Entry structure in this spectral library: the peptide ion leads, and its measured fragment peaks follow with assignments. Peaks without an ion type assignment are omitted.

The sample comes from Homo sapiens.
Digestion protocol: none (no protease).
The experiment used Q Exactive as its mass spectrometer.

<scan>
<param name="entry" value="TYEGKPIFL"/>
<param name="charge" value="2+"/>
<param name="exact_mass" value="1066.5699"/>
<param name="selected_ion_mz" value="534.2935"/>
<moz>132.102 136.075 183.149 186.124 211.144 237.123 247.108 265.118 279.170 293.113 297.156 315.166 339.238 358.212 394.161 396.261 412.219 486.307 489.307 617.402 674.423 761.414 771.402 785.456 789.413 803.465 936.476 966.524</moz>
<y>69 92 46 26 71 1000 10 197 130 26 30 29 12 81 25 26 13 19 287 36 184 21 11 177 68 359 25 21</y>
<assignment>"y(1)" "immonium Y" "int(PI-28)" "int(GK)" "int(PI)" "a(2)" "b(2)-18" "b(2)" "y(2)" "int(YE)" "int(EGK-18)" "int(EGK)" "int(KPI)" "int(PIF)" "b(3)" "int(GKPI)" "int(EGKP)" "int(KPIF)" "y(4)" "y(5)" "y(6)" "a(7)" "b(7)-18" "y(7)-18" "b(7)" "y(7)" "b(8)" "y(8)"</assignment>
</scan>
Match confidence: 99%

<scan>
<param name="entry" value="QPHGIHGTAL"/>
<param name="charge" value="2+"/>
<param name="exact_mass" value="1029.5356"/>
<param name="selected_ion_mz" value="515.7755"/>
<moz>132.102 203.139 208.108 209.092 308.171 326.668 327.160 346.150 355.180 355.673 405.703 406.197 441.222 445.231 498.261 506.772 653.316 668.372 710.336 787.417 805.430 811.390 882.427 902.491</moz>
<y>181 304 346 149 88 121 199 155 246 272 400 627 228 124 436 550 285 339 185 309 871 164 1000 310</y>
<assignment>"y(1)" "y(2)" "b(2)-18" "b(2)-17" "int(HGI)" "b(6)-18^2" "b(6)-17^2" "b(3)-17" "b(7)-18^2" "b(7)-17^2" "b(8)-18^2" "b(8)-17^2" "b(9)-18^2" "int(HGIH)" "y(5)" "p-18^2" "b(6)-17" "y(7)" "b(7)-17" "y(8)-18" "y(8)" "b(8)-17" "b(9)-17" "y(9)"</assignment>
</scan>
Match confidence: 99%